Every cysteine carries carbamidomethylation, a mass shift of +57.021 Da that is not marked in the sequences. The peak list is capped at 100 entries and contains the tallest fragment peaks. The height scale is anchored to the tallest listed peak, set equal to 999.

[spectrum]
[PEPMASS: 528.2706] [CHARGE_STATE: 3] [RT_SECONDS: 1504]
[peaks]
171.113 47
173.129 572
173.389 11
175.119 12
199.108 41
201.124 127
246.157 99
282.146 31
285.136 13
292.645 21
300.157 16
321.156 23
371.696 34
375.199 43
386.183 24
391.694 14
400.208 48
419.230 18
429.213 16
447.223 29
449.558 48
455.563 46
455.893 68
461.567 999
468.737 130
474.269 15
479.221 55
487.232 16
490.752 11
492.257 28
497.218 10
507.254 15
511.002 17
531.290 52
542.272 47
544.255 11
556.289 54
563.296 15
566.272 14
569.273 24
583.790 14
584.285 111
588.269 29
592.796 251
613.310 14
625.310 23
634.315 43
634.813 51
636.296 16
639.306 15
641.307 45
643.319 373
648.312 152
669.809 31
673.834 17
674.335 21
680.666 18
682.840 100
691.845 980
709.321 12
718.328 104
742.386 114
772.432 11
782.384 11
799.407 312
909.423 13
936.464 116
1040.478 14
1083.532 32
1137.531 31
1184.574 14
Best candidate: SLPTTFHGPNGVEAR
Confidence: high, 99%
Modified residues: none; Molecular formula: C69H107N21O22; Precursor mass error: +0.0 ppm; Intensity explained: 83%; Order taken from the database: S1-L2, P9-N10
Interpreted peaks: 175.12 = y1+; 246.16 = y2+; 375.20 = y3+; 474.27 = y4+; 531.29 = y5+; 742.39 = y7+; 371.70 = y7++; 799.41 = y8+; 400.21 = y8++; 936.46 = y9+; 468.74 = y9++; 1083.53 = y10+; 542.27 = y10++; 1184.57 = y11+; 592.80 = y11++; 643.32 = y12++; 429.21 = y12+++; 691.85 = y13++; 461.57 = y13+++; 201.12 = b2+; 782.38 = y8-NH3+; 391.69 = y8-NH3++; 583.79 = y11-H2O++; 584.29 = y11-NH3++; 634.32 = y12-H2O++; 682.84 = y13-H2O++; 173.13 = a2+; 171.11 = int PT-CO; 199.11 = int PT; 282.15 = int PTT-H2O; 285.14 = int FH; 300.16 = int PTT; 386.18 = int TFH; 447.22 = int PTTF; 487.23 = int TTFH; 641.31 = int PTTFHG; 634.81 = y12-H2O++ M+1

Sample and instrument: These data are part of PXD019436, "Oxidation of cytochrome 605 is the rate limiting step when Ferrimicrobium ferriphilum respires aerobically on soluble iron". Material from Ferrimicrobium acidiphilum DSM 19497 was analysed. Recorded for this sample: run type: fraction series; strain: DSM 19497; material: cells; fraction: basic reverse phase fraction 08. Digestion protease: trypsin. Fragmentation: HCD; instrument: Orbitrap Fusion.